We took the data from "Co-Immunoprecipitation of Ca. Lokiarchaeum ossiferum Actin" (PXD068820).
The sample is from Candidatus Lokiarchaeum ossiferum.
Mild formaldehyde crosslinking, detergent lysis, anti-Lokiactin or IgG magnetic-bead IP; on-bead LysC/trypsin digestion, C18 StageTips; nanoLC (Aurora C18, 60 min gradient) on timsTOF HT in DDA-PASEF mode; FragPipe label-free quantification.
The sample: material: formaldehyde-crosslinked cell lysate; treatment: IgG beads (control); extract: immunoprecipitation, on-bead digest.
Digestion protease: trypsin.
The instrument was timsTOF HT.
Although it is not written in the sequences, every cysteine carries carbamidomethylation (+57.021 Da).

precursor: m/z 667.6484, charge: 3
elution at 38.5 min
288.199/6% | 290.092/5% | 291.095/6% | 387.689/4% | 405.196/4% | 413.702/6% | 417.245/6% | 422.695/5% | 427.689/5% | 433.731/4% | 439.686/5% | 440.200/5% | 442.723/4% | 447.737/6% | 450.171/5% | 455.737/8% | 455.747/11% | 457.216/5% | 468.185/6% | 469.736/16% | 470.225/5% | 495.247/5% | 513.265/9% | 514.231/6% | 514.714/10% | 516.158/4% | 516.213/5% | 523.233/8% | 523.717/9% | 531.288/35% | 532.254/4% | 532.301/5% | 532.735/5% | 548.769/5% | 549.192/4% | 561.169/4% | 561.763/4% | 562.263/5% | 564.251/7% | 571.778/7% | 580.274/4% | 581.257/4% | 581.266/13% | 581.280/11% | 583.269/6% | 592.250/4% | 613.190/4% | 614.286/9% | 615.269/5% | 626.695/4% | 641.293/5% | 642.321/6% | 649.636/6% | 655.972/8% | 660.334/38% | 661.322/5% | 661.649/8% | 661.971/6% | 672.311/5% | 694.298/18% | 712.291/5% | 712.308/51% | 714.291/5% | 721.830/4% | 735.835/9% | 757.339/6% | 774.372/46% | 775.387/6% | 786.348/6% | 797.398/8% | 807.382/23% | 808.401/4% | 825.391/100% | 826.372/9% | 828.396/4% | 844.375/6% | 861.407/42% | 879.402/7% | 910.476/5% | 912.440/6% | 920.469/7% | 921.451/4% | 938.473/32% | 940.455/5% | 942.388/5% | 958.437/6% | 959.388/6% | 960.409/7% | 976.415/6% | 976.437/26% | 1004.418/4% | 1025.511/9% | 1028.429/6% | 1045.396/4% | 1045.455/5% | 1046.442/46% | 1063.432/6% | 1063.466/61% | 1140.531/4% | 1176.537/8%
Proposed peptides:
1. ENSHIMLISDSNENELR 99%
Chemical formula: C81H133N25O32S
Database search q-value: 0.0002
Source protein: AbrB/MazE/SpoVT family DNA-binding domain-containing protein (NEF87_003652, A0ABY6HX04)
Protein's organism: Candidatus Lokiarchaeum
Annotation: y2 at 288.199 | y6^2 at 387.689 | y3 at 417.245 | y7-NH3^2 at 422.695 | b4-H2O at 450.171 | b4 at 468.185 | b8^2 at 469.736 | b9^2 at 513.265 | y9-H2O^2 at 523.233 | y9-NH3^2 at 523.717 | y4 at 531.288 | b10-H2O^2 at 561.763 | b10-NH3^2 at 562.263 | b5-NH3 at 564.251 | y10-NH3^2 at 580.274 | b5 at 581.266 | b11^2 at 614.286 | y5-H2O at 642.321 | y5 at 660.334 | precursor-H2O^3 at 661.649 | precursor-NH3^3 at 661.971 | b6-H2O at 694.298 | b6 at 712.308 | b13^2 at 735.835 | y6-NH3 at 757.339 | y6 at 774.372 | a7 at 797.398 | b7-H2O at 807.382 | b7 at 825.391 | y7-NH3 at 844.375 | y7 at 861.407 | a8 at 910.476 | b8-H2O at 920.469 | b8-NH3 at 921.451 | b8 at 938.473 | y8-H2O at 958.437 | y8-NH3 at 959.388 | y8 at 976.437 | b9 at 1025.511 | y9-H2O at 1045.455 | y9-NH3 at 1046.442 | y9 at 1063.466 | b10 at 1140.531 | y10 at 1176.537